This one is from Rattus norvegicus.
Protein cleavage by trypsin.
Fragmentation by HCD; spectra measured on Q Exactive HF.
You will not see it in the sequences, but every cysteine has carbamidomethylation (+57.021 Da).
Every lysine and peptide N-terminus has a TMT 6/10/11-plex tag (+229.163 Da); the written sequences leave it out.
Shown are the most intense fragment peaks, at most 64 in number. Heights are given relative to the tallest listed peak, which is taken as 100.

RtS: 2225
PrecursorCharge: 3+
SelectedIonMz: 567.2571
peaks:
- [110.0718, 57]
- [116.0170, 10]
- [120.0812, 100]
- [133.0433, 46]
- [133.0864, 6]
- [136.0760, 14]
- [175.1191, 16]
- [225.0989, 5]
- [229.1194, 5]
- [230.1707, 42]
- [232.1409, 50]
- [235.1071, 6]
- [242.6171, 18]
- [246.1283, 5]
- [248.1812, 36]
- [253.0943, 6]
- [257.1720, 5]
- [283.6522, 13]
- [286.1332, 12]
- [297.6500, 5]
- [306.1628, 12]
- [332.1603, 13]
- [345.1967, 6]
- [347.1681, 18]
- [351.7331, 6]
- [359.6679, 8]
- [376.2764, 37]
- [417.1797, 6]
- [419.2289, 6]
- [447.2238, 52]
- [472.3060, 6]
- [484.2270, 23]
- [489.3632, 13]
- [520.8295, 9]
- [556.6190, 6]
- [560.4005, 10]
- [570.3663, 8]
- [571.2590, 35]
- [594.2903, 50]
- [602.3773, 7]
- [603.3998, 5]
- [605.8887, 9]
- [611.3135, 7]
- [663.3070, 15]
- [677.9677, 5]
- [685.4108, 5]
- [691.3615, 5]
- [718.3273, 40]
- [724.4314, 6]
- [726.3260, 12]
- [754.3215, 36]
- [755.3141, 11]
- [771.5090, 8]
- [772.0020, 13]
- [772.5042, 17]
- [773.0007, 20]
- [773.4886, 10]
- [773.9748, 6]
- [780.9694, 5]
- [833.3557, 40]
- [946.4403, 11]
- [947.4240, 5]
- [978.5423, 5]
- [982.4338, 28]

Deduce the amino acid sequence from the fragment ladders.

The precursor ion (m/z 567.2571, charge 3+) has a neutral mass of 1698.749 Da.

y series, read from the C-terminus, beginning at water plus a proton (19.018):
y1 175.1191: +156.1013 = R
y2 232.1409: +57.0218 = G
y3 347.1681: +115.0272 = maybe D
y4 484.2270: +137.0589 = H
y5 571.2590: +87.0320 = S
y6 718.3273: +147.0683 = F
y7 833.3557: +115.0284 = D
y8 946.4403: +113.0846 = L/I
Intact peptide (MH+) less the final y ion: 753.32 = an unassigned stretch

b-ion ladder, read starting at the N-terminus, from a single proton (1.007):
b2 447.2238: +446.2165 = a gap (could be C(+57.02) + G, after taking off the terminal +229.16, in either order)
b3 594.2903: +147.0665 = F
b4 754.3215: +160.0312 = C(+57.02)
b6 982.4338: +228.1123 = a gap (could be D + L/I, or E + V, or M + P, in either order)

Together the steps give {446.2165}FCLDFSH{115.0272}GR, with each open stretch written as its mass. Mass does not tell L from I, so L stands for either.

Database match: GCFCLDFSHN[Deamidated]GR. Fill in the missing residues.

- [TMT6plex]-GC[Carbamidomethyl]: calculated 446.215, observed 446.2165
- N[Deamidated]: calculated 115.027, observed 115.0272
The peptide's calculated mass is 1698.745 Da.

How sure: secure
Labelled peaks:
175.1191  y1
232.1409  y2
347.1681  y3
484.2270  y4
242.6171  y4++
571.2590  y5
286.1332  y5++
718.3273  y6
359.6679  y6++
833.3557  y7
417.1797  y7++
946.4403  y8
447.2238  b2
594.2903  b3
754.3215  b4
982.4338  b6
419.2289  a2
726.3260  a4
225.0989  SH internal
229.1194  LD internal
235.1071  FS internal
253.0943  HN[Deamidated] internal
110.0718  Imm-H
120.0812  Imm-F
133.0433  Imm-C(cam)
230.1707  intact tag